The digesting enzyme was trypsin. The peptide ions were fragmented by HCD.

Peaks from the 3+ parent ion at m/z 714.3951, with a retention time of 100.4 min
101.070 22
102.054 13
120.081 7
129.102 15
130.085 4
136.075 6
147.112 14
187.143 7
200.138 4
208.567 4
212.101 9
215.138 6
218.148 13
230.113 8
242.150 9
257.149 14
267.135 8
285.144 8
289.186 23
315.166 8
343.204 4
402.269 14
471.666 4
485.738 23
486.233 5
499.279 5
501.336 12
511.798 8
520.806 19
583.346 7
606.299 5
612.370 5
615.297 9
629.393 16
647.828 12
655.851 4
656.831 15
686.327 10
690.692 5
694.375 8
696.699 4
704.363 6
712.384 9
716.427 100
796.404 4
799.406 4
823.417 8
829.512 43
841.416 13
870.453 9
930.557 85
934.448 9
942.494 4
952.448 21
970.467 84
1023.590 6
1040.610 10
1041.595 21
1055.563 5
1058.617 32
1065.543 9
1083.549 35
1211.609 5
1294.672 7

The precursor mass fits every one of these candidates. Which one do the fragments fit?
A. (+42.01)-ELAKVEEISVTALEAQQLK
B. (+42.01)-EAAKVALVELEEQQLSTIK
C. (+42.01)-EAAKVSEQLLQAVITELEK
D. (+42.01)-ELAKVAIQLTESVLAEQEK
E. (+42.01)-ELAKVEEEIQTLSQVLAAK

Pick E, (+42.01)-ELAKVEEEIQTLSQVLAAK.

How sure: 99%
Annotated peaks:
m/z 101.07: imm(Q)
m/z 102.05: imm(E)
m/z 129.10: y1-H2O
m/z 130.09: y1-NH3
m/z 147.11: y1
m/z 187.14: TL-CO internal
m/z 200.14: y2-H2O
m/z 212.10: QT-H2O internal
m/z 215.14: TL internal
m/z 218.15: y2
m/z 230.11: QT internal
m/z 242.15: IQ internal
m/z 257.15: a2
m/z 267.14: b2-H2O
m/z 285.14: b2
m/z 289.19: y3
m/z 315.17: SQV internal
m/z 402.27: y4
m/z 485.74: b8++
m/z 501.34: y5
m/z 520.81: y10-H2O++
m/z 583.35: b5
m/z 612.37: y6-NH3
m/z 629.39: y6
m/z 647.83: b11-H2O++
m/z 656.83: b11++
m/z 694.38: b6-H2O
m/z 704.36: b12-H2O++
m/z 712.38: b6
m/z 716.43: y7
m/z 823.42: b7-H2O
m/z 829.51: y8
m/z 870.45: b15++
m/z 930.56: y9
m/z 970.47: b8
m/z 1040.61: y10-H2O
m/z 1041.60: y10-NH3
m/z 1055.56: a9
m/z 1058.62: y10
m/z 1065.54: b9-H2O
m/z 1083.55: b9
m/z 1211.61: b10